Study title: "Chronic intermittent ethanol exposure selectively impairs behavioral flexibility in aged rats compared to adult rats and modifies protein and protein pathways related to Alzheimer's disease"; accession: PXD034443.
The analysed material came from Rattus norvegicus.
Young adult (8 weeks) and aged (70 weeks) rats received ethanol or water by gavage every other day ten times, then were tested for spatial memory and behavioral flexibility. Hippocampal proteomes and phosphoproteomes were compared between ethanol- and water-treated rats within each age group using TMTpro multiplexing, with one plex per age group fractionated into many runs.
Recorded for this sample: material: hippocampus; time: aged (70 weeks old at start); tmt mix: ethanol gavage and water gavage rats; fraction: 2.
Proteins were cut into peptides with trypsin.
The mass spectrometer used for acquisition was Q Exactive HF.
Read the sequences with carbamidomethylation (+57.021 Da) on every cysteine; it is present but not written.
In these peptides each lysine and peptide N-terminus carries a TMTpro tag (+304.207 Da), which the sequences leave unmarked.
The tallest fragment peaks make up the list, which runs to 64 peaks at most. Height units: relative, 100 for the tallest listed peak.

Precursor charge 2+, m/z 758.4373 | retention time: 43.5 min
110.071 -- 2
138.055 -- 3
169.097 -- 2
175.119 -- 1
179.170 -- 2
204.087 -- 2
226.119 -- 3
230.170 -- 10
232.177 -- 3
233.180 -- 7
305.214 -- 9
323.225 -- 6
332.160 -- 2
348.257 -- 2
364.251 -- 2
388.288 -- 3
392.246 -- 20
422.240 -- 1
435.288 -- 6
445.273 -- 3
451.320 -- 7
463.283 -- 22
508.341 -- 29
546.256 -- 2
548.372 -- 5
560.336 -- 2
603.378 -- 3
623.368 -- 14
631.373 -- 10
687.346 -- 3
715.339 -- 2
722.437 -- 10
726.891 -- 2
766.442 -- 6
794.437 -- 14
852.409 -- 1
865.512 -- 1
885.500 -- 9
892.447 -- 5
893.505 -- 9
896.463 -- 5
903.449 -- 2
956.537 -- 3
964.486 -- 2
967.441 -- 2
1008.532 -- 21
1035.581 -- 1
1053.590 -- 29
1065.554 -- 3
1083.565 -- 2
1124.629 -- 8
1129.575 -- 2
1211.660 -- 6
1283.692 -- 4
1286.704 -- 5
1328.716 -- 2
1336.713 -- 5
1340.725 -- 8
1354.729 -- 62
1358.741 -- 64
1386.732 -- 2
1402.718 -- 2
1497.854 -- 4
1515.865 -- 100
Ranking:
1. SAPAYVDGK, almost certain, 99%
Molecular formula: C56[13C]14H112N12[15N]4O20 | Calculated mass: 1514.8590 Da | Explained intensity: 59% | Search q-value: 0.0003 | Observed mass: 1514.860 Da
Peaks accounted for: 305.214 (cleaved tag) | 332.160 (internal-PAY) | 364.251 (a1) | 392.246 (b1) | 435.288 (a2) | 445.273 (b2-H2O) | 451.320 (y1) | 463.283 (b2) | 508.341 (y2) | 546.256 (internal-PAYVD) | 560.336 (b3) | 603.378 (a4) | 623.368 (y3) | 631.373 (b4) | 722.437 (y4) | 766.442 (a5) | 794.437 (b5) | 865.512 (a6) | 885.500 (y5) | 893.505 (b6) | 956.537 (y6) | 1008.532 (b7) | 1035.581 (y7-H2O) | 1053.590 (y7) | 1065.554 (b8) | 1124.629 (y8) | 1515.865 (p)